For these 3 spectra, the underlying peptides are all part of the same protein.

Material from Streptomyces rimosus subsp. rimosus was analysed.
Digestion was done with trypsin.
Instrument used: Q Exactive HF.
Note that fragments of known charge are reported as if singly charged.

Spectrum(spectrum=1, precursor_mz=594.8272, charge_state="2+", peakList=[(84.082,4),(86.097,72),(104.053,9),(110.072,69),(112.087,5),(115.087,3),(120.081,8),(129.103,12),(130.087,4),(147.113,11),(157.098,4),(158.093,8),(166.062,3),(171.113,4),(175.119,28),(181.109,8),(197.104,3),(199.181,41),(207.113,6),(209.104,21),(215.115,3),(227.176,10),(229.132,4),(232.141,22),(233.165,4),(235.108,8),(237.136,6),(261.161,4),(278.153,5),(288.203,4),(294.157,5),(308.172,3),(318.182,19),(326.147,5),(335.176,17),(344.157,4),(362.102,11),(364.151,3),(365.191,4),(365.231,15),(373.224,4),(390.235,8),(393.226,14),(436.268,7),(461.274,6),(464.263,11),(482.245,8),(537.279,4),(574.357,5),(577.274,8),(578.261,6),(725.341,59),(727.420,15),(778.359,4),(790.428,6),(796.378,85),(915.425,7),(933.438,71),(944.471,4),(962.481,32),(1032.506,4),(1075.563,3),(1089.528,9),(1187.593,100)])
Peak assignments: {"84.082": "imm(K-NH3)", "86.097": "imm(L/I)", "129.103": "y1-H2O+", "130.087": "y1-NH3+", "147.113": "y1+", "199.181": "a2+", "227.176": "b2+", "390.235": "y4+", "461.274": "y5+", "574.357": "y6+", "790.428": "y8+", "944.471": "y10-H2O+", "962.481": "y10+", "1075.563": "y11+"}
Leading candidate: LLGDTDLATAAK 0.99

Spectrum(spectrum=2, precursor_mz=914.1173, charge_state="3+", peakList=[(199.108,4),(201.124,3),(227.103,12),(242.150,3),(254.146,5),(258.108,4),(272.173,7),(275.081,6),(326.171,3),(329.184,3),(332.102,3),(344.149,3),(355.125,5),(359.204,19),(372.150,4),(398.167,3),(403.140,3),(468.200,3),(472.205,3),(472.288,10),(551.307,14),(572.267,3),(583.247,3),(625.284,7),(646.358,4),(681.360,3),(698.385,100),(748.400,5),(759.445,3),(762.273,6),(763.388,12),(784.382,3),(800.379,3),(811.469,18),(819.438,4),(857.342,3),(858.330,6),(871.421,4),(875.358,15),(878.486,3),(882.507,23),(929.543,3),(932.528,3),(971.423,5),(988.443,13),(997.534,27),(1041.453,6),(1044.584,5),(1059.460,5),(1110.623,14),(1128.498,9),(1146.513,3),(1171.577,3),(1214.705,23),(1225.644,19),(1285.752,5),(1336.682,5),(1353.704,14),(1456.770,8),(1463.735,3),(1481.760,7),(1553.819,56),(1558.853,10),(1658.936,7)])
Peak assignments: {"199.108": "internal PE-CO", "201.124": "internal SL", "227.103": "internal PE", "242.150": "internal LQ", "272.173": "y2+", "275.081": "b2+", "329.184": "internal SLQ", "332.102": "b3+", "359.204": "y3+", "372.150": "internal QQD", "403.140": "b4+", "472.205": "internal QDLD", "472.288": "y4+", "681.360": "y6-NH3+", "698.385": "y6+", "762.273": "b7+", "811.469": "y7+", "857.342": "b8-H2O+", "858.330": "b8-NH3+", "875.358": "b8+", "882.507": "y8+", "971.423": "b9-NH3+", "988.443": "b9+", "997.534": "y9+", "1110.623": "y10+", "1128.498": "b11-H2O+", "1146.513": "b11+", "1225.644": "y11+", "1336.682": "y12-NH3+", "1353.704": "y12+", "1481.760": "y13+"}
Leading candidate: NC[+57.0215]GATEELLASLQQDLDALPEISPR 0.99

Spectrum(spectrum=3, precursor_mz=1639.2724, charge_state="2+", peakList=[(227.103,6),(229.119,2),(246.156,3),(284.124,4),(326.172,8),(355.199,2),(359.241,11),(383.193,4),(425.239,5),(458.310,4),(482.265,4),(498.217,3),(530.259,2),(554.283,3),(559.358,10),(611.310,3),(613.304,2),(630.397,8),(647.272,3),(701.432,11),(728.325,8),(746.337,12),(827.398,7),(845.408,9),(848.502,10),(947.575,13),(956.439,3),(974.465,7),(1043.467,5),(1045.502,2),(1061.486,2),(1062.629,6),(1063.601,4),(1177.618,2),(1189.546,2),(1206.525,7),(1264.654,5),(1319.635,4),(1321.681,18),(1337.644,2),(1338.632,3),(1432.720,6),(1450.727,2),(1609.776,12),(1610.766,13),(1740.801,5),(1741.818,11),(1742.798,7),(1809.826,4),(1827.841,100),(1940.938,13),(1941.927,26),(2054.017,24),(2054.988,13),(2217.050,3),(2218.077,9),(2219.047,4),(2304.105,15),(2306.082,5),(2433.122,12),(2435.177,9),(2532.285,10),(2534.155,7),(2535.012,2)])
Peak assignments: {"227.103": "internal PE", "229.119": "internal EV", "246.156": "y2+", "284.124": "internal GPE", "326.172": "internal PEV", "359.241": "y3+", "383.193": "internal GPEV", "425.239": "internal PEVV", "458.310": "y4+", "554.283": "internal PEVVE", "559.358": "y5+", "630.397": "y6+", "647.272": "b6+", "701.432": "y7+", "728.325": "b7-H2O+", "746.337": "b7+", "827.398": "b8-H2O+", "845.408": "b8+", "848.502": "y8+", "947.575": "y9+", "956.439": "b9-H2O+", "974.465": "b9+", "1043.467": "b10-H2O+", "1061.486": "b10+", "1177.618": "y11+", "1206.525": "b11-H2O+", "1264.654": "y12+", "1319.635": "b12-H2O+", "1321.681": "y13+", "1337.644": "b12+", "1432.720": "b13-H2O+", "1450.727": "b13+", "1609.776": "y15+", "1610.766": "y15+ isotope", "1740.801": "y16+", "1809.826": "y17-H2O+", "1827.841": "y17+", "1940.938": "y18+", "1941.927": "y18+ isotope", "2054.017": "y19+", "2217.050": "y20+", "2304.105": "y21+", "2433.122": "y22+"}
Leading candidate: DTFGPEVVESYIISMC[+57.0215]QGSDDVFAATVLAR 0.99

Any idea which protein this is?
Phosphoenolpyruvate carboxylase (ppc, A0ABY3Z4W4).

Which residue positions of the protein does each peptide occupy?
LLGDTDLATAAK (74-85), NCGATEELLASLQQDLDALPEISPR (303-327), DTFGPEVVESYIISMCQGSDDVFAATVLAR (489-518).

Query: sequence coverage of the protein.
The protein has 924 residues and they cover 67 of them (7%).